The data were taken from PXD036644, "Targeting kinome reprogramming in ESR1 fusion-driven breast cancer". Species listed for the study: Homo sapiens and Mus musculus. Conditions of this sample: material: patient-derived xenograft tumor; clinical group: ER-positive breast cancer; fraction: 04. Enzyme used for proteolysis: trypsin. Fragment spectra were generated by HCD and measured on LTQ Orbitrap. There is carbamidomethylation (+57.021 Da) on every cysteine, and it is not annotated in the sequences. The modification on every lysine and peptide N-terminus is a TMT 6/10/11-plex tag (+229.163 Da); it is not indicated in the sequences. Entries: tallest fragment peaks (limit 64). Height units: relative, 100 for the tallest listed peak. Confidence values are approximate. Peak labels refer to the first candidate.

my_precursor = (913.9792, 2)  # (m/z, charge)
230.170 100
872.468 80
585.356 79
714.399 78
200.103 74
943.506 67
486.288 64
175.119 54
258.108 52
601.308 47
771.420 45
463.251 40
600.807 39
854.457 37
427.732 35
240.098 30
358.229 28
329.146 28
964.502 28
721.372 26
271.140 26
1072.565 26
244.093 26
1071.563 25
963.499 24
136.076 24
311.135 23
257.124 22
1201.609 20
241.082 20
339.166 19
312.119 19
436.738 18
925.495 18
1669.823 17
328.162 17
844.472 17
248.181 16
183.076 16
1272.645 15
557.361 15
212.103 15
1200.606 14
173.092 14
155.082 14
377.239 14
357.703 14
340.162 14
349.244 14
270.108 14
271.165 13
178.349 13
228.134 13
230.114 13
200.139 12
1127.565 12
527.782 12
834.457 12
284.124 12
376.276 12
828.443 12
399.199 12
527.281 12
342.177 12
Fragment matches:
m/z 136.076: imm(Y)
m/z 175.119: y1
m/z 230.170: intact tag
m/z 349.244: a1
m/z 377.239: b1
m/z 721.372: b5
m/z 834.457: b6
m/z 963.499: b7
m/z 964.502: b7 iso1
Candidate: FSEGALEYLANLDR
Estimated confidence: strong, 90%
Modified residues: only the fixed ones | Theoretical neutral mass: 1825.9413 Da | Precursor error: +1.4 ppm | Source protein: Maestro heat-like repeat-containing protein family member 1 (MROH1, Q8NDA8) | Location: 192-205 | Species: Homo sapiens | Observed mass: 1825.944 Da | Residues the ladder does not order: S2-A5, Y8-D13